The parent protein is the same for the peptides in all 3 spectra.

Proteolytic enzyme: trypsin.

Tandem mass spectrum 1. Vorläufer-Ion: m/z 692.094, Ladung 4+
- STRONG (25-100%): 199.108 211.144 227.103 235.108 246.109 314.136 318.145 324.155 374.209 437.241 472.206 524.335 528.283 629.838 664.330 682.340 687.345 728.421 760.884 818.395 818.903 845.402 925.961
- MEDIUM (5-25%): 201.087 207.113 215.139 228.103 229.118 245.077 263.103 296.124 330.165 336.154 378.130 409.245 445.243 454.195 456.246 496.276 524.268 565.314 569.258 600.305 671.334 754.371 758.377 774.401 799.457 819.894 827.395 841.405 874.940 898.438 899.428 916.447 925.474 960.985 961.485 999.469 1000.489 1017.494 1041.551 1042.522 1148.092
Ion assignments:
m/z 565.31: y10++
m/z 629.84: y11++
m/z 687.35: y12++
m/z 760.88: y13++
m/z 818.40: y14++
m/z 874.94: y15++
m/z 925.47: y16++
m/z 960.99: y17++
m/z 1042.52: y18++
m/z 246.11: b3
m/z 472.21: b5
m/z 569.26: b6
m/z 682.34: b7
m/z 845.40: b8
m/z 916.45: b9
m/z 1017.49: b10
m/z 524.34: y4-NH3
m/z 728.42: y6-NH3
m/z 799.46: y7-NH3
m/z 1041.55: y9-NH3
m/z 454.20: b5-H2O
m/z 664.33: b7-H2O
m/z 827.40: b8-H2O
m/z 898.44: b9-H2O
m/z 999.47: b10-H2O
m/z 199.11: int(PE-CO)
m/z 201.09: int(EA)
m/z 207.11: int(YA-CO)
m/z 211.14: int(PI)
m/z 215.14: int(TI)
m/z 227.10: int(PE)
m/z 229.12: int(ID)
m/z 235.11: int(YA)
m/z 245.08: int(DE)
m/z 263.10: int(DF)
m/z 296.12: int(SPE-H2O)
m/z 314.14: int(SPE)
m/z 318.15: int(YAT-H2O)
m/z 324.16: int(PEP)
m/z 330.17: int(TID)
m/z 336.15: int(YAT)
m/z 374.21: int(PIY)
m/z 378.13: int(DFD)
m/z 437.24: int(PEPI)
m/z 445.24: int(PIYA)
m/z 600.31: int(PEPIY)
m/z 671.33: int(PEPIYA)
m/z 228.10: int(PE) isotope
m/z 818.90: y14++ isotope
m/z 899.43: b9-H2O isotope
m/z 925.96: y16++ isotope
m/z 961.49: y17++ isotope
m/z 1000.49: b10-H2O isotope
Assignment: SASPEPIYATIDFDEANQAGFPLRR
Match probability: 99%

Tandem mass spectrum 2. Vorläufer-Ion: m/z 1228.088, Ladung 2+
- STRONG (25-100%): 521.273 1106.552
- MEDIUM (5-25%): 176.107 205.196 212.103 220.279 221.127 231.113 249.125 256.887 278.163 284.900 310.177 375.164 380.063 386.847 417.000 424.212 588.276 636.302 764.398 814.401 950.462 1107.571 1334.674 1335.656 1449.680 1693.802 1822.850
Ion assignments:
m/z 310.18: y2
m/z 424.21: y3
m/z 521.27: y4
m/z 636.30: y5
m/z 764.40: y6
m/z 950.46: y8
m/z 1106.55: y10
m/z 1334.67: y12
m/z 1449.68: y13
m/z 1693.80: y15
m/z 1822.85: y16
m/z 249.13: b2
m/z 231.11: b2-H2O
m/z 221.13: a2
m/z 212.10: int(PN)
m/z 375.16: int(PNY)
m/z 1107.57: y10 isotope
m/z 1335.66: y12 isotope
Assignment: FTLGDVEMLDVEGVADKDPNYK
Match probability: 90%
Alternatives: FTLGDMEVLDVEGVADKDPNYK (prob. 5%)

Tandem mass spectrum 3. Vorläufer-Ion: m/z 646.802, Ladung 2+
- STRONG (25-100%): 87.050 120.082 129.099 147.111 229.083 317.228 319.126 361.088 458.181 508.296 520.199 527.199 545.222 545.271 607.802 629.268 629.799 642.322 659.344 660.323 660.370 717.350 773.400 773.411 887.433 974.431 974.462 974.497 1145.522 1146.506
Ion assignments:
m/z 147.11: y1
m/z 317.23: y3
m/z 659.34: y6
m/z 773.40: y7
m/z 887.43: y8
m/z 974.46: y9
m/z 1145.52: y11
m/z 520.20: b5
m/z 1146.51: b11
m/z 129.10: y1-H2O
m/z 642.32: y6-NH3
m/z 120.08: immonium F
Assignment: FGNSNNNNNGLK
Match probability: 99%

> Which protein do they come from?
Cag pathogenicity island protein CagA (CagA, A0A097ZNM1, Helicobacter pylori).

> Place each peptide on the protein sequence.
FTLGDVEMLDVEGVADKDPNYK (272-293), FGNSNNNNNGLK (869-880), SASPEPIYATIDFDEANQAGFPLRR (953-977).

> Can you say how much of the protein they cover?
The coverage comes to 59 of 1177 residues, or 5%.